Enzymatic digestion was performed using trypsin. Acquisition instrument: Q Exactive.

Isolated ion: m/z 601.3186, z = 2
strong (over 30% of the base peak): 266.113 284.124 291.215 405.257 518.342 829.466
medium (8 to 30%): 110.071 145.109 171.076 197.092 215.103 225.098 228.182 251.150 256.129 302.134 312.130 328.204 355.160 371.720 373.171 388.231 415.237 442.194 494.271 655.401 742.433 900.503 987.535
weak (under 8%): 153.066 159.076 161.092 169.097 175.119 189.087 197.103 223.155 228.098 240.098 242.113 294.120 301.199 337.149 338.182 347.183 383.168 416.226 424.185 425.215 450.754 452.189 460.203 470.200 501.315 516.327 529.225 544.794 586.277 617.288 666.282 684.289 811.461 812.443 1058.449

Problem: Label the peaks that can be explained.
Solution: y1 +K(+144.10) at 291.22; y2 +N at 405.26; y3 +L at 518.34; y4 +H at 655.40; y5 +S at 742.43; y5^2 at 371.72; y6 +S at 829.47; y6^2 at 415.24; y7 +A at 900.50; y7^2 at 450.75; y8 +S at 987.54; y8^2 at 494.27; y9^2 +T at 544.79; b2 +(+42.01)-AT at 215.10; b3 +S at 302.13; b4 +A at 373.17; b5 +S at 460.20; b7 +SH at 684.29; y2-17 at 388.23; y3-17 at 501.32; y6-18 at 811.46; y6-17 at 812.44; b2-18 at 197.09; b3-18 at 284.12; b4-18 at 355.16; b5-18 at 442.19; b6-18 at 529.23; b7-18 at 666.28; internal-SA at 159.08; internal-TS-28 at 161.09; internal-TS-18 at 171.08; internal-TS at 189.09; internal-SH-28 at 197.10; internal-HL-28 at 223.16; internal-SH at 225.10; internal-HL at 251.15; internal-SSH-18 at 294.12; internal-SSH at 312.13; internal-SHL at 338.18; internal-ASSH at 383.17; internal-SSHL at 425.22; immonium H at 110.07; intact tag at 145.11

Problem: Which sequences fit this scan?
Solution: (+42.01)-ATSASSHLNK(+144.10)
Confidence in the match: 99%

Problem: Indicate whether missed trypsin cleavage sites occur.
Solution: It has none.

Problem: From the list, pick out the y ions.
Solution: y1, y2, y3, y4, y5, y6, y7, y8 and y9.

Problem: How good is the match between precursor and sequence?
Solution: Theoretical m/z 601.3183; mass error +0.5 ppm.